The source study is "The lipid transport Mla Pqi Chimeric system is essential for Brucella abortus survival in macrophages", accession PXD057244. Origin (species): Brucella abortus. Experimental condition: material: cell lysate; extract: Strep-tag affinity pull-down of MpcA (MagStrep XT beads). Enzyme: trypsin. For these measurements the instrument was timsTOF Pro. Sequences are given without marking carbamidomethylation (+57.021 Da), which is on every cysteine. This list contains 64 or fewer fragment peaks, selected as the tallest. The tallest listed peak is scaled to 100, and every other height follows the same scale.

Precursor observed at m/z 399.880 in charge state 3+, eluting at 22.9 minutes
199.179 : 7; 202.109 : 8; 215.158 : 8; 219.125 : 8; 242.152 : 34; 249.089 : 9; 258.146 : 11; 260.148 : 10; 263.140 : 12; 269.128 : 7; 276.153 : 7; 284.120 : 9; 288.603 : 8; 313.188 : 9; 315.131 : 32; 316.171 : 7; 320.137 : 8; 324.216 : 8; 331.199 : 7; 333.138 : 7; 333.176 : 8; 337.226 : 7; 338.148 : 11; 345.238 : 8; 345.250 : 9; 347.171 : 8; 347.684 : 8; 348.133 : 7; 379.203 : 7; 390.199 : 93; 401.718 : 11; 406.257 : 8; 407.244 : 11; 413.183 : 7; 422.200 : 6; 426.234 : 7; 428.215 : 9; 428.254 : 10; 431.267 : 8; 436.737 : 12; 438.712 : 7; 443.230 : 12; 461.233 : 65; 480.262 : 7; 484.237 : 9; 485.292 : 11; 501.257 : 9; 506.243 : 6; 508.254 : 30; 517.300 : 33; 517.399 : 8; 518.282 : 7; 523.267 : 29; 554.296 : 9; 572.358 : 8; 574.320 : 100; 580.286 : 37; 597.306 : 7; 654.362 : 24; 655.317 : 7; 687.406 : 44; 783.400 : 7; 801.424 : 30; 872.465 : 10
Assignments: y2 at 276.153; y5 at 517.300; y6 at 654.362; y7 at 801.424; y8 at 872.465; y8^2 at 436.737; y2-H2O at 258.146; y4-H2O at 428.254; y8-NH3^2 at 428.215; b4-H2O at 379.203
Proposed peptide: IDPAFHAGIEK (0.99)
Modified residues: none; Monoisotopic mass: 1196.6190 Da; Share of listed intensity explained: 15%; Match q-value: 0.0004; Species: Brucella abortus
Likely interfering peptide: LLLAGADK (2+), giving y3 at 333.176; y4 at 390.199; y5 at 461.233; y6 at 574.320; y7 at 687.406